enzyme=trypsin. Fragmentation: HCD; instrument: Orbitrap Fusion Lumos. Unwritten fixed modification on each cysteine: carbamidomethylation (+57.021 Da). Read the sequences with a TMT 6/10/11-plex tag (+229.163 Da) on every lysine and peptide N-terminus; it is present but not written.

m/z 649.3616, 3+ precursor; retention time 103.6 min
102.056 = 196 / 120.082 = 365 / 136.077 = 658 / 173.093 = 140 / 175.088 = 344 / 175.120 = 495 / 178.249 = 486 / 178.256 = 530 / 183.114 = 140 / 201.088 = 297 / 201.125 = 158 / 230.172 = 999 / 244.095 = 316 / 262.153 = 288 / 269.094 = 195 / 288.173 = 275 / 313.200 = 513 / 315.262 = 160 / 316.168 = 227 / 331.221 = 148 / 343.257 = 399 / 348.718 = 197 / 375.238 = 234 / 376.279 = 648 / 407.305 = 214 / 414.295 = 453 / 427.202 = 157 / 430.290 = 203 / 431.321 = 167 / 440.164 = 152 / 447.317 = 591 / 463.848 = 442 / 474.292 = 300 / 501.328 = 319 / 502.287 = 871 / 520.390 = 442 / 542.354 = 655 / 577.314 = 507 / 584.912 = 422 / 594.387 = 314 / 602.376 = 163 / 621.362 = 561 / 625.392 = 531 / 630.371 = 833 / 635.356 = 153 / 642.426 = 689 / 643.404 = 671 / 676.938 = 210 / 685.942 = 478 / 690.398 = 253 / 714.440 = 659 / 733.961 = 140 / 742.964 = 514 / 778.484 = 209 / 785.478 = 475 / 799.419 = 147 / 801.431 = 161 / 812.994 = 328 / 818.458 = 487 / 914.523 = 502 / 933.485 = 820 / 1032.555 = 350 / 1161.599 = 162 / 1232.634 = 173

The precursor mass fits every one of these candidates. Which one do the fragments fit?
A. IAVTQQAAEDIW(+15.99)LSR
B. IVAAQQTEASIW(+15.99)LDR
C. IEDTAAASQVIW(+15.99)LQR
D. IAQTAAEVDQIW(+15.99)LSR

D (IAQTAAEVDQIW(+15.99)LSR). Count of matched b and y ions: 7 for A, 2 for B, 2 for C and 17 for D.

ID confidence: high, 90%
Peak annotations: [(230.17, "cleaved tag"), (933.49, "y7"), (643.40, "b4"), (714.44, "b5"), (542.35, "b3"), (625.39, "b4-H2O"), (577.31, "y4"), (914.52, "b7"), (175.12, "y1"), (818.46, "y6"), (785.48, "b6"), (414.30, "b2"), (343.26, "b1"), (1032.56, "y8"), (262.15, "y2"), (690.40, "y5"), (375.24, "y3"), (102.06, "E immonium"), (1232.63, "y10"), (1161.60, "y9"), (801.43, "y6-NH3"), (315.26, "a1")]